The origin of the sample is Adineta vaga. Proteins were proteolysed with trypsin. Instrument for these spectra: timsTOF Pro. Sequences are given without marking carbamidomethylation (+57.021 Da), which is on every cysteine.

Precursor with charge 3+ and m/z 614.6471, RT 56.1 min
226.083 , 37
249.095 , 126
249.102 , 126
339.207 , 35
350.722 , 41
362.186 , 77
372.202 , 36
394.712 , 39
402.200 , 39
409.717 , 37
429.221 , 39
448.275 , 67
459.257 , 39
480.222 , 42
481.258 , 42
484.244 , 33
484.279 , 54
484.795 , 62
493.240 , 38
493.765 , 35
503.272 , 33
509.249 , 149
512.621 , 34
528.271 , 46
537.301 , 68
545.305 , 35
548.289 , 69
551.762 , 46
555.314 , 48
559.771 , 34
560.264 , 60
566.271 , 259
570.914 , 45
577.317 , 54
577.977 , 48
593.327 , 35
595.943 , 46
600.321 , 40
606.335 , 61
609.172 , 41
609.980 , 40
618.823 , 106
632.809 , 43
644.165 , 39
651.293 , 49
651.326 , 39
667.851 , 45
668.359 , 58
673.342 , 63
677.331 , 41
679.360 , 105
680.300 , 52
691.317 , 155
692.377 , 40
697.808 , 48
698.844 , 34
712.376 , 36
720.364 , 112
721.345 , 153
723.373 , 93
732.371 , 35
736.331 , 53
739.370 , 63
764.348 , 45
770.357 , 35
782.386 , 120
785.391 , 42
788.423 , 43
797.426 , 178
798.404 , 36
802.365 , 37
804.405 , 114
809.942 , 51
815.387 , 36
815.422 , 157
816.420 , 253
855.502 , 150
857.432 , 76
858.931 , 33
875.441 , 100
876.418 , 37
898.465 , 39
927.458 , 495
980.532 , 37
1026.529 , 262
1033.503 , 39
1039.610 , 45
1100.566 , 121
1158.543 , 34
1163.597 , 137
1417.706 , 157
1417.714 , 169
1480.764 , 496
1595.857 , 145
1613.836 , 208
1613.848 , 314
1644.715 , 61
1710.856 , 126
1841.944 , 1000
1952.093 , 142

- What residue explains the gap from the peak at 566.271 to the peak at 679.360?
  Spacing 113.089 -> leucine or isoleucine (L/I), residue mass 113.084.

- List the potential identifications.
  1. [Gln->pyro-Glu]-QHIFGLHVANYMTSLK: good

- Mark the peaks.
  b2	249.095
b3	362.186
y4	448.275
a4	481.258
b9++	493.765
b4	509.249
b5	566.271
b6	679.360
y13-NH3++	732.371
b13-H2O++	739.370
y14-H2O++	788.423
y14++	797.426
b7-H2O	798.404
b7	816.420
y15-NH3++	857.432
b8-NH3	898.465
y8	927.458
y9	1026.529
b10	1100.566
y10	1163.597
y13	1480.764
parent	1841.944